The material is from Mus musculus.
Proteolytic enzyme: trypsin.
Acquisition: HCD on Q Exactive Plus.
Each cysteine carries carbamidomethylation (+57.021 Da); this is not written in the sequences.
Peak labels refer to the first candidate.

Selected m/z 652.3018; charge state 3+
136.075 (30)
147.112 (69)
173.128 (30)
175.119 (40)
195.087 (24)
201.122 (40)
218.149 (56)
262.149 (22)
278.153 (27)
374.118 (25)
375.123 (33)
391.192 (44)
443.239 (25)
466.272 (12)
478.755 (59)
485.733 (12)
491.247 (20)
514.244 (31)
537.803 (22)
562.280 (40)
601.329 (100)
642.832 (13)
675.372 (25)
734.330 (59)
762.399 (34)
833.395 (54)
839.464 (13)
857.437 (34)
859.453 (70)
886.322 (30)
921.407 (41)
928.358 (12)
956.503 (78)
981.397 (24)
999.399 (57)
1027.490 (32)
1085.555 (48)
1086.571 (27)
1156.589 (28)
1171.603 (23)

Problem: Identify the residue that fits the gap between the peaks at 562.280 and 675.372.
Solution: The step is 113.092; leucine or isoleucine (L/I) has residue mass 113.084 and matches it.

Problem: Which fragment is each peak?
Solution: y1 +K = 147.112, y2 +A = 218.149, y5 +SDA = 491.247, y6 +A = 562.280, y7 +L = 675.372, y8 +S = 762.399, y9 +P = 859.453, y10 +P = 956.503, y10++ = 478.755, y13 +GSA = 1171.603, y19++ = 921.407, b2 +IS = 201.122, b9 = 928.358, b10 +A = 999.399, b10-H2O = 981.397, a2 = 173.128, int HG = 195.087

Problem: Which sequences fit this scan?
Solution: ISEDSN(deam)HGSAPPSLASDAAK (prob. 90%)

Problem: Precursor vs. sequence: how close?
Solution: The expected m/z is 652.3045, making the error -4.1 ppm.

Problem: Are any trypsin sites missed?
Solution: Missed cleavages: none.

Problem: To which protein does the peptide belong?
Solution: 1-phosphatidylinositol 4,5-bisphosphate phosphodiesterase beta-1 (Plcb1, Q9Z1B3), residues 1173 to 1192; number of other genes with the same peptide: 1.